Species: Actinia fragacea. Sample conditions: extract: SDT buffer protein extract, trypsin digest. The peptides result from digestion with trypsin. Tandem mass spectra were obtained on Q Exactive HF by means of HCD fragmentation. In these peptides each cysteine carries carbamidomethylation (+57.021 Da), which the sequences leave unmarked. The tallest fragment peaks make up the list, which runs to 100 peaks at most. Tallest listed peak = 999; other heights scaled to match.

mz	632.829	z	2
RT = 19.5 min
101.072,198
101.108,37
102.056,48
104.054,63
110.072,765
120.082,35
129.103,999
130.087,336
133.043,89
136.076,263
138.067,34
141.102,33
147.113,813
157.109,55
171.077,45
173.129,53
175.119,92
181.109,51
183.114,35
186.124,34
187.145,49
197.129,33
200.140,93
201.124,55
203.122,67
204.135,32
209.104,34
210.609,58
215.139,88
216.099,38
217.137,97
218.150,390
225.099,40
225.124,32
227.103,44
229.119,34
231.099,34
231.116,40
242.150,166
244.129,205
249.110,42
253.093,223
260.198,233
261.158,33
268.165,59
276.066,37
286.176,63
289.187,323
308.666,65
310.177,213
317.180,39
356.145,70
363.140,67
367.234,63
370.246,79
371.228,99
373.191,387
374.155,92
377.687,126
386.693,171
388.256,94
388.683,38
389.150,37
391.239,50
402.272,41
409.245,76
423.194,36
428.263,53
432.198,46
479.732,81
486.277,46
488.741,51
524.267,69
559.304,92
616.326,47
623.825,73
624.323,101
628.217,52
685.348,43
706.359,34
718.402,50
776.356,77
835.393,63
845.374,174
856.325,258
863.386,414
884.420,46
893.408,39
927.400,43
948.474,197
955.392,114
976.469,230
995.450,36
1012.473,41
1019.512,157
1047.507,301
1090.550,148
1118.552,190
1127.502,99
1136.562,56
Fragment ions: y1 = 147.113, y2 = 218.150, y3 = 289.187, y4 = 402.272, y7 = 706.359, b4 = 428.263, b5 = 559.304, b6 = 616.326, b6^2 = 308.666, b7 = 776.356, b7^2 = 388.683, b8 = 863.386, b8^2 = 432.198, b9 = 976.469, b9^2 = 488.741, b10 = 1047.507, b11 = 1118.552, y1-H2O = 129.103, y1-NH3 = 130.087, y2-H2O = 200.140, y2-NH3 = 201.124, y11-H2O = 1090.550, b8-H2O = 845.374, b8-H2O^2 = 423.194, b9-H2O^2 = 479.732, a8 = 835.393, a9 = 948.474, a10 = 1019.512, prec-H2O^2 = 623.825, prec-NH3^2 = 624.323, int ALMG = 373.191, Imm-K = 101.108, Imm-M = 104.054, Imm-C(cam) = 133.043
Top hit: RSALMGCSIAAK, probability 99%
Bond coverage: 8 of 11
Source protein: Calpain-B-like isoform X1 (LOC116292719, A0A6P8HTG6)
Order taken from the database: R1-L4